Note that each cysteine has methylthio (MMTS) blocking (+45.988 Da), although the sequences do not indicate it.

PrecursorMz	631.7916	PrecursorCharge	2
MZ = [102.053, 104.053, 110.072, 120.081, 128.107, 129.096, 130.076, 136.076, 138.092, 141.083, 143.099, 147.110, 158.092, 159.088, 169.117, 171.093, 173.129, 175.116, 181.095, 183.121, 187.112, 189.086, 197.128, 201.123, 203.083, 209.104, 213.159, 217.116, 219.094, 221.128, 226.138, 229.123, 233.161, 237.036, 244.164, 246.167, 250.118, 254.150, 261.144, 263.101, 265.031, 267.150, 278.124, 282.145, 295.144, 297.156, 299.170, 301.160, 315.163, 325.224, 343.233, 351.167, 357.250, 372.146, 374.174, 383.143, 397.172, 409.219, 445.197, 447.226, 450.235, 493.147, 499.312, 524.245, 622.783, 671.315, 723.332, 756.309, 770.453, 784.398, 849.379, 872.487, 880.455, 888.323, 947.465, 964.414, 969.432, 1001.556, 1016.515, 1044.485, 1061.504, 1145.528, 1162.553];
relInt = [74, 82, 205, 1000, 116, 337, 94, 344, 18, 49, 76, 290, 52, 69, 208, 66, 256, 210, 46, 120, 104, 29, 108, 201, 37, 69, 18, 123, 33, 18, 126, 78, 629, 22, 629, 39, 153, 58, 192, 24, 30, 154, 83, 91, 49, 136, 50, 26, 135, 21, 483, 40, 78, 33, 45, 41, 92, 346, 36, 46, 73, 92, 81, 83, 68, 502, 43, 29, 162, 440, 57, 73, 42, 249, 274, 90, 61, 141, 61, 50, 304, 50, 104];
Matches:
1) QGLDCDIDIPK: near certain
Calculated mass: 1261.5683 Da | Intensity explained: 15% | Cleavages seen: 5 of 10 | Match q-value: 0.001 | Source protein: Tyrosine-protein phosphatase non-receptor type (LOC419429, A0A8V0ZLS3) | Measured neutral mass: 1261.569 Da
Assigned peaks: 147.110 [y1], 158.092 [a2], 244.164 [y2], 282.145 [b3-NH3], 299.170 [b3], 357.250 [y3], 397.172 [b4-NH3], 622.783 [precursor-H2O^2], 849.379 [y7], 888.323 [b8-H2O], 964.414 [y8]

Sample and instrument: Material from Gallus gallus was analysed. Sample conditions: strain: specific-pathogen-free White Leghorn; material: spleen; time: 4 days post-infection. The sample was digested using trypsin. MS used: Q Exactive.